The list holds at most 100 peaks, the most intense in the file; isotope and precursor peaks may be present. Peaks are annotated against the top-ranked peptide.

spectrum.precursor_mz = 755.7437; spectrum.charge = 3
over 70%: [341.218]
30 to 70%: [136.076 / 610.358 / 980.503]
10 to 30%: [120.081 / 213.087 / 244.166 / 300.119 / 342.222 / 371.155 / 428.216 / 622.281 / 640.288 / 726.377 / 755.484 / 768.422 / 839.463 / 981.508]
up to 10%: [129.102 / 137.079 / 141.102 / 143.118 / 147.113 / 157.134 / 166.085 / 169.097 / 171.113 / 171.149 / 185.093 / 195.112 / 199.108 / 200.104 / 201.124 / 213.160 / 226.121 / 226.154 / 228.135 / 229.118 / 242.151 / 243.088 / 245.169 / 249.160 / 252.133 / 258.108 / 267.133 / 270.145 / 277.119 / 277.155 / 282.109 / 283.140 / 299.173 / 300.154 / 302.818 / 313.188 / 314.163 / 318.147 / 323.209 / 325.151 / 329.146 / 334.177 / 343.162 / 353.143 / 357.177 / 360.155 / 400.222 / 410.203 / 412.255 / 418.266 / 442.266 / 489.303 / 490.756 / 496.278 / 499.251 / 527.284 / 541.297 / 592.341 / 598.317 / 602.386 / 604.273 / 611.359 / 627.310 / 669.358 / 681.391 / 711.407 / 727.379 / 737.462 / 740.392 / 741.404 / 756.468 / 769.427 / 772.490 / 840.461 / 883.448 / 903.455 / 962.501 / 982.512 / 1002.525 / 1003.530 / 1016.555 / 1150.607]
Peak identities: 147.113: y(1) +K, 244.166: y(2) +P, 341.218: y(3) +P, 442.266: y(4) +T, 610.358: y(6) +PA, 681.391: y(7) +A, 768.422: y(8) +S, 883.448: y(9) +D, 980.503: y(10) +P, 490.756: y(10)(2+), 1150.607: y(12) +GL, 171.113: b(2) +VA, 228.135: b(3) +G, 299.173: b(4) +A, 428.216: b(5) +E, 527.284: b(6) +V, 598.317: b(7) +A, 726.377: b(8) +Q, 839.463: b(9) +L, 1002.525: b(10) +Y, 129.102: y(1)-H2O, 226.154: y(2)-H2O, 323.209: y(3)-H2O, 496.278: y(5)-NH3, 592.341: y(6)-H2O, 962.501: y(10)-H2O, 410.203: b(5)-H2O, 143.118: a(2), 400.222: a(5), 141.102: internal AP-CO, 169.097: internal AP, 185.093: internal PD-CO, 195.112: internal PP, 199.108: internal TP, 200.104: internal AQ, 201.124: internal EV-CO, 213.087: internal PD, 229.118: internal EV, 242.151: internal QL, 249.160: internal LY-CO, 252.133: internal PAT-H2O, 258.108: internal GAE, 270.145: internal PAT, 277.155: internal LY, 282.109: internal PDS-H2O, 300.119: internal PDS, 300.154: internal AEV, 313.188: internal AQL, 329.146: internal AGAE, 334.177: internal YLG, 357.177: internal GAEV, 371.155: internal PDSA, 412.255: internal VAQL, 136.076: Y immonium, 137.079: Y immonium+i, 245.169: y(2)+i, 342.222: y(3)+i, 611.359: y(6)+i, 727.379: b(8)+i, 769.427: y(8)+i, 840.461: b(9)+i, 981.508: y(10)+i, 982.512: y(10)+2i, 1003.530: b(10)+i
Assignment: VAGAEVAQLYLGLPDSAPATPPK (0.50); alternatively VAGAEVAQLYIGLPDSAPATPPK (0.50)
These differ only by I and L, which have the same mass.
Neutral mass: 2264.209 Da

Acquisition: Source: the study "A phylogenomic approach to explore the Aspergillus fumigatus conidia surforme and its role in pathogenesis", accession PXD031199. Sample conditions: material: conidial surface peptides (trypsin shaving); medium: potato dextrose agar. Peptides were produced with trypsin as the protease. What were the spectra measured on? Q Exactive HF.